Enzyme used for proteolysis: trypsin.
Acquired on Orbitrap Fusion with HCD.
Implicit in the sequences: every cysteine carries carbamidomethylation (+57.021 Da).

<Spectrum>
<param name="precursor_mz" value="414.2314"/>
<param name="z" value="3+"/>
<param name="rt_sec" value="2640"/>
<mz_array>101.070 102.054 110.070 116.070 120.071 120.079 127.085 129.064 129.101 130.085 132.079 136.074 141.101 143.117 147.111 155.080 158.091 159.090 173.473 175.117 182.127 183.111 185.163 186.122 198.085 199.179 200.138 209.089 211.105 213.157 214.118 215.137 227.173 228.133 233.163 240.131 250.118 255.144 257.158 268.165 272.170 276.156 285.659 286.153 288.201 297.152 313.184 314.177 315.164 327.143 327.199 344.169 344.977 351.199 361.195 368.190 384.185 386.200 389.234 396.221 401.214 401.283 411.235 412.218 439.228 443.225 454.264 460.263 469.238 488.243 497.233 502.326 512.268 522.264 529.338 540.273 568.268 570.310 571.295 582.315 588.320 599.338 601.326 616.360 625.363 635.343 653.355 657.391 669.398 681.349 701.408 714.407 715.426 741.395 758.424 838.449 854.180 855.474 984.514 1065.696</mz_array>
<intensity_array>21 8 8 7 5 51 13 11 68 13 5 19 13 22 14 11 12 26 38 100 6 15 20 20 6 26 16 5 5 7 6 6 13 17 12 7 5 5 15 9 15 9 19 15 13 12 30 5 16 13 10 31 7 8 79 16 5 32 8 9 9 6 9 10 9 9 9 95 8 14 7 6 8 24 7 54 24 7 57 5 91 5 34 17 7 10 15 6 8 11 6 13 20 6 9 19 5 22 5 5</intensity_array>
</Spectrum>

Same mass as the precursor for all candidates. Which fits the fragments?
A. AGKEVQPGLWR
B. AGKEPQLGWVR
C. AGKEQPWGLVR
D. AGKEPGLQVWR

Option: D; peptide: AGKEPGLQVWR.

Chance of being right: 99%
Interpreted peaks:
m/z 101.070: a2
m/z 102.054: E immonium
m/z 120.079: b3-H2O++
m/z 127.085: internal PG-CO
m/z 129.064: b2
m/z 155.080: internal PG
m/z 158.091: y1-NH3
m/z 159.090: W immonium
m/z 175.117: y1
m/z 186.122: internal GK
m/z 200.138: internal QV-CO
m/z 228.133: internal QV
m/z 240.131: b3-NH3
m/z 257.158: b3
m/z 268.165: internal PGL
m/z 286.153: y4-NH3++
m/z 297.152: internal GKE-H2O
m/z 315.164: internal GKE
m/z 344.169: y2-NH3
m/z 361.195: y2
m/z 368.190: b4-H2O
m/z 386.200: b4
m/z 396.221: internal PGLQ
m/z 412.218: internal GKEP
m/z 460.263: y3
m/z 522.264: b6-H2O
m/z 540.273: b6
m/z 570.310: y4-H2O
m/z 571.295: y4-NH3
m/z 588.320: y4
m/z 625.363: a7
m/z 635.343: b7-H2O
m/z 653.355: b7
m/z 701.408: y5
m/z 741.395: y6-NH3
m/z 758.424: y6
m/z 838.449: y7-NH3
m/z 855.474: y7
m/z 984.514: y8